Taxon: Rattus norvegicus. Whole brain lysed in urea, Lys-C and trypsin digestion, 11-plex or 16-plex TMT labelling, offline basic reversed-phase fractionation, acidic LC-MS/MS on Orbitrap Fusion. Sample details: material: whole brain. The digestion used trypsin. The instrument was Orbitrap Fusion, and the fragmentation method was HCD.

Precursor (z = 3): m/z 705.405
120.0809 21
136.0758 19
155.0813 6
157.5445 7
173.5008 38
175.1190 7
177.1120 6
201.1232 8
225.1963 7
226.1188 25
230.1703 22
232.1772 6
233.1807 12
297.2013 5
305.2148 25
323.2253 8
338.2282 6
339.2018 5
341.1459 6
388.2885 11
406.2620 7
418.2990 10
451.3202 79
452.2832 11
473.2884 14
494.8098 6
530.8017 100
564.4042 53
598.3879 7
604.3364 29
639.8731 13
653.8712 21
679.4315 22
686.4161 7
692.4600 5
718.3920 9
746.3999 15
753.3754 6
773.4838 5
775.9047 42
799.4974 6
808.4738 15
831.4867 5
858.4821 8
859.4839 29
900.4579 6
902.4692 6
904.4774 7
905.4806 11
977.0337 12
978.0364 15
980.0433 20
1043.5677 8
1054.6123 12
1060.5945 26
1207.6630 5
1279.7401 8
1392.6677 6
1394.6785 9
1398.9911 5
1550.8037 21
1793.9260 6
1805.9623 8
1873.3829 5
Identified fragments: 120.0809: imm. F, 305.2148: cleaved tag, 418.2990: b1, 451.3202: y1, 473.2884: b5²⁺, 530.8017: b6²⁺, 564.4042: y2, 604.3364: b7²⁺, 653.8712: b8²⁺, 679.4315: y3, 686.4161: b3-NH3, 718.3920: b9²⁺, 775.9047: b10²⁺, 799.4974: b4-NH3, 808.4738: y4, 1043.5677: b6-NH3, 1054.6123: y6, 1060.5945: b6, 1207.6630: b7, 1550.8037: b10
Peptide candidates:
#1 (+304.21)-LRELEDFVEDLK(+304.21) - 0.99
PTMs: a TMTpro tag on the N-terminus and a TMTpro tag on K12
Formula: C83[13C]14H158N18[15N]4O29
Calculated monoisotopic mass: 2113.1916 Da
Matched intensity: 54%
Bonds covered: 8 of 11
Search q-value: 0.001
Stretches of unproven order: R2-E5